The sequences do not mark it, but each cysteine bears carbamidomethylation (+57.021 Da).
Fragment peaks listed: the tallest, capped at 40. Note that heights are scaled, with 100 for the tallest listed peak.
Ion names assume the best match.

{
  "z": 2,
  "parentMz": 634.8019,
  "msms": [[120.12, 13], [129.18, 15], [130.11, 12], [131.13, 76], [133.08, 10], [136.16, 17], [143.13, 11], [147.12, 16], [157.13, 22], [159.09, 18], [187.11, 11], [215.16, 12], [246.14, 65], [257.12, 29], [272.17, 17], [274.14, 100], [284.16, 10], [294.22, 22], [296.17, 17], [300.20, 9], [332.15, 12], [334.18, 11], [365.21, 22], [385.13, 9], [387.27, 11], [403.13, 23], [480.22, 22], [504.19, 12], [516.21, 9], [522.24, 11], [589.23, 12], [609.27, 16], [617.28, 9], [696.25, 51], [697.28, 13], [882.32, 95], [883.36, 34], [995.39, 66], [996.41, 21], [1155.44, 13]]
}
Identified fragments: 120.12: F immonium, 129.18: y1-H2O, 147.12: y1, 159.09: W immonium, 246.14: a2, 257.12: b2-NH3, 274.14: b2, 294.22: y2, 296.17: y5-H2O^2, 365.21: y3, 387.27: b3, 480.22: y4, 609.27: y5, 696.25: y6, 697.28: y6 M+1, 882.32: y7, 883.36: y7 M+1, 995.39: y8, 996.41: y8 M+1, 1155.44: y9
Best candidate: LCIWSEDAFK [firm]
Chemical formula: C58H85N13O17S; Calculated mass: 1267.5907 Da; Precursor mass error: -1.2 ppm; Stretches of unproven order: none

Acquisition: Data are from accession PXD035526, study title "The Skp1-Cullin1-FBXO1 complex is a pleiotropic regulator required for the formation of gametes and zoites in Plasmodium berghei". Species sampled: Plasmodium berghei anka. Fragment tolerance: 0.5 m/z.